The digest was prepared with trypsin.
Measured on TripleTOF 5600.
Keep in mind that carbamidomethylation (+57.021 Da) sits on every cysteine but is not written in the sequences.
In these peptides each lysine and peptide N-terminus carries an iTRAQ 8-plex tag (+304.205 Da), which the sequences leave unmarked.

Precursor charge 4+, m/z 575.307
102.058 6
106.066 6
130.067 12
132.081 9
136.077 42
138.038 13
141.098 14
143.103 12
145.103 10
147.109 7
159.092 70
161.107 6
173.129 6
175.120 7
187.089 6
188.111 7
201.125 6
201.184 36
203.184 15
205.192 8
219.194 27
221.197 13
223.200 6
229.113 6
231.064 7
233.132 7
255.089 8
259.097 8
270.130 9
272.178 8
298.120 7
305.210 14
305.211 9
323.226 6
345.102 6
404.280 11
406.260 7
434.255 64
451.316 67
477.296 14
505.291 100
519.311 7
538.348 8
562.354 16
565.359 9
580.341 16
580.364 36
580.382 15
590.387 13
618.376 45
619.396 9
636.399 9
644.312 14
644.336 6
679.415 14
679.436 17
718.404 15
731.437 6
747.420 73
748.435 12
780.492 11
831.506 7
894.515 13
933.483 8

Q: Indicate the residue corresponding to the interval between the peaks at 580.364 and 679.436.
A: It works out to 99.072, which fits valine (V) (residue mass 99.068).

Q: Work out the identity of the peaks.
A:
imm W: 159.092
int TV-CO: 173.129
int TV: 201.125
whole tag: 305.211
int DDN: 345.102
a1: 406.260
b1: 434.255
y1: 451.316
a2: 477.296
b2: 505.291
y2-H2O: 562.354
y2: 580.364
a3: 590.387
b3: 618.376
y3: 679.436
b4: 747.420
y4: 780.492
b5: 933.483

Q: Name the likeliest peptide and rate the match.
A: EALEWLDDNQTVEK [99%]

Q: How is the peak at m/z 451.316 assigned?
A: The peak at m/z 451.316 is the ion y1, which here means the last residue (K), charge 1+.